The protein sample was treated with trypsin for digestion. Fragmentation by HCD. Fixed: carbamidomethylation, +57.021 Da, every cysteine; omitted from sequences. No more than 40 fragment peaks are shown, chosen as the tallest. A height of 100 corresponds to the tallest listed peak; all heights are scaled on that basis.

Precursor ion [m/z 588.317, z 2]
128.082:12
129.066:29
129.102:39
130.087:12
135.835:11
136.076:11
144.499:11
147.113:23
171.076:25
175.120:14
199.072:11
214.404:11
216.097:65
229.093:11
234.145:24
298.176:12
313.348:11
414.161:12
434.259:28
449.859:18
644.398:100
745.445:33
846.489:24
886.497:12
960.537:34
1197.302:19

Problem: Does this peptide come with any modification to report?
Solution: No modifications to list.

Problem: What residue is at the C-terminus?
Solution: Lysine, symbol K.

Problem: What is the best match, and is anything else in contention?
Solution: TNNTTPISLSK, 0.99

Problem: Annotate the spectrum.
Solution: [(129.102, "y1-H2O"), (130.087, "y1-NH3"), (147.113, "y1"), (199.072, "b2-NH3"), (216.097, "b2"), (229.093, "internal NN"), (234.145, "y2"), (298.176, "internal PIS"), (414.161, "b4-NH3"), (434.259, "y4"), (644.398, "y6"), (745.445, "y7"), (846.489, "y8"), (960.537, "y9")]